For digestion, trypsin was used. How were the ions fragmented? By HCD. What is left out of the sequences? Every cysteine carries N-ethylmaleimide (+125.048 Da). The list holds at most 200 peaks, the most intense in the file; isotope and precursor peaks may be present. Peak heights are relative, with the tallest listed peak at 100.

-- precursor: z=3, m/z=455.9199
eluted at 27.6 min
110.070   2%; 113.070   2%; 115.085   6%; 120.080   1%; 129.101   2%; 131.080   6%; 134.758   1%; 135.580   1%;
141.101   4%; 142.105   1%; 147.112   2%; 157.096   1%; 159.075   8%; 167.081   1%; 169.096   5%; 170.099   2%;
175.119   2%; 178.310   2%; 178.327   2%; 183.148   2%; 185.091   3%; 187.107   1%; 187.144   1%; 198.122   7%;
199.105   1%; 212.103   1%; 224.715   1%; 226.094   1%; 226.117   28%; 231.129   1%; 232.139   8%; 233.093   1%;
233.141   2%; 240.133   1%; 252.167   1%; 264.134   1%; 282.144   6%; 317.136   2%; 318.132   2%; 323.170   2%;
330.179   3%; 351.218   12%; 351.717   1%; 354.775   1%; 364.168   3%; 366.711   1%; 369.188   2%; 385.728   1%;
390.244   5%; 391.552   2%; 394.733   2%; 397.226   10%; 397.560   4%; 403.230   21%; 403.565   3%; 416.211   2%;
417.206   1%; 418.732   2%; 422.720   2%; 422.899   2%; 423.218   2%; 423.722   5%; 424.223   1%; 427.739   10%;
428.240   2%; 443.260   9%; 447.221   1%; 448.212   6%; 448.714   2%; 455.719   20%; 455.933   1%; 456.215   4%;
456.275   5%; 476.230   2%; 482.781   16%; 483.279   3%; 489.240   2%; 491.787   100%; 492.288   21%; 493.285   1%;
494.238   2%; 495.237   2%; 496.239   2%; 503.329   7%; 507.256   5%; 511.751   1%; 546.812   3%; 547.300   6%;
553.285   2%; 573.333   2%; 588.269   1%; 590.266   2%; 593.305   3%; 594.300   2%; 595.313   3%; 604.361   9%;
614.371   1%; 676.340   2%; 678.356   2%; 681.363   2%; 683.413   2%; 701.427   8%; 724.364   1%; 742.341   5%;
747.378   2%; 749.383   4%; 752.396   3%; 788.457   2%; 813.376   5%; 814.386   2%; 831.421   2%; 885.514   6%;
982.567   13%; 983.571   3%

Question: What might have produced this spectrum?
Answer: ASPQPPSPTLSRK (confidence 0.99)

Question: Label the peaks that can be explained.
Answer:
| m/z | ion |
|---|---|
| 147.112 | y1 |
| 390.244 | y3 |
| 503.329 | y4 |
| 252.167 | y4^2+ |
| 701.427 | y6 |
| 351.218 | y6^2+ |
| 788.457 | y7 |
| 394.733 | y7^2+ |
| 885.514 | y8 |
| 443.260 | y8^2+ |
| 982.567 | y9 |
| 491.787 | y9^2+ |
| 403.230 | y11^3+ |
| 159.075 | b2 |
| 129.101 | y1-H2O |
| 683.413 | y6-H2O |
| 385.728 | y7-H2O^2+ |
| 482.781 | y9-H2O^2+ |
| 546.812 | y10-H2O^2+ |
| 547.300 | y10-NH3^2+ |
| 131.080 | a2 |
| 157.096 | internal SP-CO |
| 167.081 | internal SP-H2O |
| 185.091 | internal SP |
| 198.122 | internal PQ-CO |
| 199.105 | internal PT |
| 226.117 | internal PQ |
| 264.134 | internal PPS-H2O |
| 282.144 | internal PPS |
| 323.170 | internal PQP |
| 507.256 | internal PQPPS |
| 351.717 | y6^2+ 13C |
| 403.565 | y11^3+ 13C |
| 483.279 | y9-H2O^2+ 13C |
| 492.288 | y9^2+ 13C |
| 983.571 | y9 13C |